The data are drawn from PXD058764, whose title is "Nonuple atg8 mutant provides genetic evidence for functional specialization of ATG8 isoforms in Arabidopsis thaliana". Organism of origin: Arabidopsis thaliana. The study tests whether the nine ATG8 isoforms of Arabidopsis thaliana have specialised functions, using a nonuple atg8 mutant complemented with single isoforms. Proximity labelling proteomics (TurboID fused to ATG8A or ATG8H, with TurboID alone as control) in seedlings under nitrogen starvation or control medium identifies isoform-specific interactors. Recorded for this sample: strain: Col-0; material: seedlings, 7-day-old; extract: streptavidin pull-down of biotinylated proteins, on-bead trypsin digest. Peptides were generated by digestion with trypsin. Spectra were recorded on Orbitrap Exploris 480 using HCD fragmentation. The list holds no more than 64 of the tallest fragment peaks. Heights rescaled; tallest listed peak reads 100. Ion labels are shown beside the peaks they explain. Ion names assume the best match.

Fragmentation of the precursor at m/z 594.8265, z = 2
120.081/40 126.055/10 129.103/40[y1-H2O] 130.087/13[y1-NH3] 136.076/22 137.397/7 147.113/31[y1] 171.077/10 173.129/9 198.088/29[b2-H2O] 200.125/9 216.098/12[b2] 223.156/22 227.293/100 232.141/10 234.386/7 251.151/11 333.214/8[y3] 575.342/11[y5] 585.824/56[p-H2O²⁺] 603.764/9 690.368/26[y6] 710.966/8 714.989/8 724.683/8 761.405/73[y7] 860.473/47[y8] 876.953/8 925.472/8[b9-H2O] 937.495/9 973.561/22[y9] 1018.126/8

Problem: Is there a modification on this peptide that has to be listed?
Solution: The answer is no.

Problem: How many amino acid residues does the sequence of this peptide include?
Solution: It has 11 residues.

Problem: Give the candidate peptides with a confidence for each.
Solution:
1) QSIVADIESVK 0.99

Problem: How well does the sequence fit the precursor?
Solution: We calculate m/z 594.8272, so the error is -1.1 ppm.

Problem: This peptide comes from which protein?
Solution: Bifunctional dTDP-4-dehydrorhamnose 3,5-epimerase/dTDP-4-dehydrorhamnose reductase (NRS/ER, Q9LQ04), residues 50 to 60; it is shared, with other genes numbering 2.

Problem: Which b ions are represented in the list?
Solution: b2.

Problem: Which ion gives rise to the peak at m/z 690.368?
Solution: The m/z 690.368 peak is y6, meaning the last 6 residues (DIESVK), charge 1+.